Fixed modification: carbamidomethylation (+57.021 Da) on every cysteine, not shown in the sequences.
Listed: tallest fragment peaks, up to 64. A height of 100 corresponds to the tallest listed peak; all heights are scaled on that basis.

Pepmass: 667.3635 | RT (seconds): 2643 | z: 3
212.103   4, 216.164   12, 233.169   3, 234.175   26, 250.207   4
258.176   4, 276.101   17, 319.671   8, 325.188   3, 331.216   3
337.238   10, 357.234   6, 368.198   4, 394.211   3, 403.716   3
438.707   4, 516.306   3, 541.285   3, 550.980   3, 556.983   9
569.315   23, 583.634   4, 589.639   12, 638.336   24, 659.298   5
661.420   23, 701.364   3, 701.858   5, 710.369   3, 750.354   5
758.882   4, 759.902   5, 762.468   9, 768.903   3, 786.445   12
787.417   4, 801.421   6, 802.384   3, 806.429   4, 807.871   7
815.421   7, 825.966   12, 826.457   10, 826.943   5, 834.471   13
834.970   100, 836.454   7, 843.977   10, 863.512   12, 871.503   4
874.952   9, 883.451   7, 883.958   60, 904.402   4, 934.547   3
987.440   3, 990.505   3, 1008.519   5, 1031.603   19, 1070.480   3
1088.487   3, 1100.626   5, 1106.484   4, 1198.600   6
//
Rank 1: TK(+4.03)PPR(+6.02)PDS(+79.97)PATTPNISVK(+4.03)
Confidence: very high
Molecular formula: C77[13C]6H133[2H]8N24O30P | Calculated monoisotopic mass: 1999.0686 Da | Mass error: +0.0 ppm | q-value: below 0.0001 | Source protein: ETS-related transcription factor Elf-1 (ELF1, P32519) | Location: 180-197 | Protein's organism: Homo sapiens | Residues the ladder does not order: T1-K2, P3-D7, P13-I15, V17-K18
Peaks accounted for:
212.103  internal-PN
216.164  b(2)-H2O
234.175  b(2)
250.207  y(2)
325.188  internal-PNI
331.216  y(6)++
337.238  y(3)
357.234  internal-PPR(+6.02)
516.306  y(10)++
569.315  internal-PPR(+6.02)PD
589.639  y(16)+++
661.420  y(6)
762.468  y(7)
786.445  y(15)-H3PO4++
834.970  y(16)-H3PO4++
863.512  y(8)
871.503  b(8)-H3PO4
874.952  y(16)-H2O++
883.958  y(16)++
934.547  y(9)
1031.603  y(10)
1100.626  y(11)-H3PO4
1198.600  y(11)

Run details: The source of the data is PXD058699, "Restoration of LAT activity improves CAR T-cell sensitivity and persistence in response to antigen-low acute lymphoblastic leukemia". The sample was prepared from Homo sapiens. Recorded for this sample: strain: Jurkat (CD22BBz CAR clone) co-incubated with NALM6; material: cells; time: 15 min co-incubation; extract: phosphopeptides (TiO2 and Fe-NTA enrichment); fraction: high pH fraction 5. Proteolysis: trypsin. MS/MS on Q Exactive HF-X, fragmentation by HCD.